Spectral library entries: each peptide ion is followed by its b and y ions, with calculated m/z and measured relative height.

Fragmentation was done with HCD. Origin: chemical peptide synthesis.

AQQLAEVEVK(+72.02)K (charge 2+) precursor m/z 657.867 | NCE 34
147.113	17	y1
200.103	84	b2
328.162	59	b3
337.708	1	y5++
347.229	81	y2
437.748	1	y7++
441.246	11	b4
446.297	42	y3
512.283	3	b5
575.340	38	y4
674.408	41	y5
740.394	2	b7
803.451	42	y6
869.436	1	b8
874.488	100	y7
987.572	58	y8
1115.631	40	y9

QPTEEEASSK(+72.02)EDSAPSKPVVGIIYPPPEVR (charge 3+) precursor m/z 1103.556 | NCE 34
175.119	56	y1
226.119	12	b2
274.187	22	y2
597.336	17	y5
694.388	100	y6
857.452	36	y7
970.536	39	y8
1083.620	12	y9
1140.641	77	y10
1239.710	27	y11
1435.831	63	y13

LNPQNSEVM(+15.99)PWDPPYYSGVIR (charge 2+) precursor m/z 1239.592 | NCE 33
175.119	11	y1
228.134	2	b2
783.363	3	b7
882.432	3	b8
954.504	4	y8
1051.557	100	y9
1166.584	4	y10
1312.599	5	b11
1449.716	15	y12

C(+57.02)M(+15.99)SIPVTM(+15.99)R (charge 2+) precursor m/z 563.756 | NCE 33
175.119	88	y1
310.165	6	y5++
423.202	6	y3
522.270	4	y4
619.323	100	y5
732.407	4	y6
819.439	30	y7

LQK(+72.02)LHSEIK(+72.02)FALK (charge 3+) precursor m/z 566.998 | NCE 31
147.113	100	y1
166.121	1	y3++
242.150	27	b2
260.197	45	y2
331.234	11	y3
339.713	4	y5++
346.708	1	b5++
454.745	1	b7++
478.302	25	y4
572.822	21	y9++
611.346	10	b9++
629.364	19	y10++
678.419	12	y5
684.880	2	b10++
692.409	1	b5
720.398	6	b11++
729.422	67	y11++
776.940	10	b12++
791.503	9	y6
793.451	39	y12++
908.484	5	b7
920.545	6	y7
1007.577	27	y8
1021.568	9	b8
1144.636	11	y9
1257.720	2	y10

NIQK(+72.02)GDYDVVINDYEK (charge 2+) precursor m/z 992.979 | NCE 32
147.113	26	y1
228.134	64	b2
276.155	24	y2
356.193	58	b3
439.219	31	y3
554.246	11	y4
556.309	36	b4
659.338	3	b11++
668.289	100	y5
715.328	1	y12++
728.357	10	b6
781.373	62	y6
815.386	7	y13++
880.441	77	y7
891.421	3	b7
935.957	9	y15++
979.509	45	y8
1006.448	1	b8
1094.536	37	y9
1105.516	9	b9
1257.600	23	y10
1372.627	5	y11
1429.648	47	y12
1629.764	22	y13

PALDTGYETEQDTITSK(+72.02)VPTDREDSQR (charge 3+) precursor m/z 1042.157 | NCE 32
169.097	100	b2
175.119	12	y1
282.181	29	b3
303.178	1	y2
390.210	21	y3
395.694	12	y6++
397.208	60	b4
453.207	1	y7++
498.256	21	b5
505.237	3	y4
552.257	34	y9++
555.277	7	b6
601.792	6	y10++
701.850	1	y11++
718.341	5	b7
745.366	4	y12++
790.380	5	y6
795.890	5	y13++
847.383	6	b8
852.432	11	y14++
902.955	14	y15++
948.431	5	b9
960.469	9	y16++
1011.481	3	b18++
1024.498	8	y17++
1089.019	21	y18++
1139.543	28	y19++
1168.045	3	b21++
1204.065	41	y20++
1285.596	19	y21++
1314.107	64	y22++
1320.559	2	b12
1364.631	42	y23++
1368.130	2	b24++
1422.144	37	y24++
1478.686	21	y25++
1514.205	5	y26++
1534.691	1	b14
1635.738	1	b15
1722.771	1	b16
1922.887	1	b17

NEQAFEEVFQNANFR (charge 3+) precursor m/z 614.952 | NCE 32
175.119	36	y1
244.093	23	b2
322.187	10	y2
372.151	27	b3
375.188	7	y6++
436.230	27	y3
443.188	48	b4
448.722	4	y7++
507.267	41	y4
590.257	10	b5
621.310	100	y5
627.299	4	y10++
719.299	8	b6
736.352	1	y12++
749.369	77	y6
800.381	2	y13++
848.342	23	b7
864.902	2	y14++
896.437	62	y7
947.411	11	b8
995.506	9	y8
1094.479	1	b9
1124.548	5	y9
1222.537	1	b10
1253.591	3	y10
1400.659	3	y11

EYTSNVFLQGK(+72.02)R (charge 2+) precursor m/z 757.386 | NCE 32
175.119	21	y1
293.113	16	b2
375.235	3	y2
394.161	4	b3
410.737	1	y6++
432.257	39	y3
481.193	1	b4
560.315	34	y4
595.236	2	b5
611.333	1	y10++
670.330	2	b11++
673.399	44	y5
694.304	9	b6
820.468	100	y6
841.373	1	b7
919.536	32	y7
954.457	1	b8
1033.579	23	y8
1120.611	27	y9
1139.537	2	b10
1221.659	20	y10

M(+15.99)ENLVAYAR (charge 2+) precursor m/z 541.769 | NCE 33
175.119	27	y1
246.156	13	y2
277.085	41	b2
391.128	37	b3
409.219	32	y3
480.257	100	y4
504.212	18	b4
579.325	91	y5
603.281	2	b5
674.318	1	b6
692.409	50	y6
806.452	85	y7
935.495	25	y8

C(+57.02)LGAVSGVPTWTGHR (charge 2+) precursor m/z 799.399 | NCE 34
175.119	100	y1
274.122	14	b2
331.143	26	b3
402.181	20	b4
854.427	42	y7
1010.517	14	y9
1097.549	43	y10
1196.617	17	y11
1324.676	22	y13

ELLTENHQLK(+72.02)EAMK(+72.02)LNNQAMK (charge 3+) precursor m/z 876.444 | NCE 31
147.113	65	y1
243.134	95	b2
278.153	24	y2
349.190	32	y3
477.249	1	y4
483.238	4	b8++
509.771	12	y8++
575.291	19	y9++
591.292	34	y5
639.838	3	b10++
700.351	4	b6
704.359	26	b11++
705.335	96	y6
739.878	5	b12++
775.389	23	y12++
805.398	24	b13++
818.419	100	y7
837.410	40	b7
905.456	2	b14++
964.490	16	y15++
1018.535	56	y8
1076.041	2	b17++
1078.553	16	b9
1140.070	9	b18++
1149.575	47	y9
1175.589	5	b19++
1193.099	16	y19++
1220.613	14	y10
1278.669	8	b10
1349.655	21	y11
1407.711	17	b11
1478.749	6	b12
1549.771	2	y12
1609.789	10	b13

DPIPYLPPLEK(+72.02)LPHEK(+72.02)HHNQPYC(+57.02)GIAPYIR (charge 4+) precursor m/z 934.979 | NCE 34
175.119	34	y1
213.087	100	b2
288.203	4	y2
326.171	42	b3
423.224	8	b4
451.266	3	y3
548.319	34	y4
586.287	7	b5
619.356	26	y5
699.371	10	b6
732.440	6	y6
773.432	7	b13++
789.462	22	y7
843.436	2	b20+++
963.476	3	y15++
983.485	12	b23+++
1366.174	29	y21++